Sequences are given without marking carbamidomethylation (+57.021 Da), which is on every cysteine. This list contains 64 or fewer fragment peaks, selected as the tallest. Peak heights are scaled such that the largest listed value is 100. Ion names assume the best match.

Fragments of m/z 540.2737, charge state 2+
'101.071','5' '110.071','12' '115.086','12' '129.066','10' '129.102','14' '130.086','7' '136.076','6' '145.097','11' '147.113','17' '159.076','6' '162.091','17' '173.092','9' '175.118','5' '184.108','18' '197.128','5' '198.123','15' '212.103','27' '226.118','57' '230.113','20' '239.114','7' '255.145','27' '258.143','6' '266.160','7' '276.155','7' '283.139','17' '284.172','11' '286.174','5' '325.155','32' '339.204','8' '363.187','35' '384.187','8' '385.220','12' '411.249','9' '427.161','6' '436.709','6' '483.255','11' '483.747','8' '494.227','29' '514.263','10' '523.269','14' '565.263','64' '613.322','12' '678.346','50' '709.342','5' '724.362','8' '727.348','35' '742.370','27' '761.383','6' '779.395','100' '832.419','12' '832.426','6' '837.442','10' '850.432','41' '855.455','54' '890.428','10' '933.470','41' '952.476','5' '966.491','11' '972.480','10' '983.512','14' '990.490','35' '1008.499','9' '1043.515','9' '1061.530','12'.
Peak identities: 147.113 y1 +K | 276.155 y2 +E | 363.187 y3 +S | 494.227 y4 +M | 565.263 y5 +A | 283.139 y5++ | 678.346 y6 +L | 779.395 y7 +T | 850.432 y8 +A | 1008.499 y10 +GT | 129.066 b2 +AG | 230.113 b3 +T | 129.102 y1-H2O | 130.086 y1-NH3 | 258.143 y2-H2O | 761.383 y7-H2O | 832.426 y8-H2O | 933.470 y9-H2O | 990.490 y10-H2O | 212.103 b3-H2O | 384.187 b5-H2O | 101.071 a2 | 145.097 internal TA-CO | 159.076 internal GT | 173.092 internal TA | 286.174 internal ATL
Peptide candidates:
1. AGTATLAMSEK | 99%
Modifications: none | Monoisotopic mass: 1078.5329 Da | Error: -0.0 ppm | Intensity explained: 52% | Bonds covered: 10 of 10 | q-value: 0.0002 | Measured neutral mass: 1078.533 Da | Residues the ladder does not order: none

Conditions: Cleaved with trypsin. Source instrument: Orbitrap Fusion Lumos.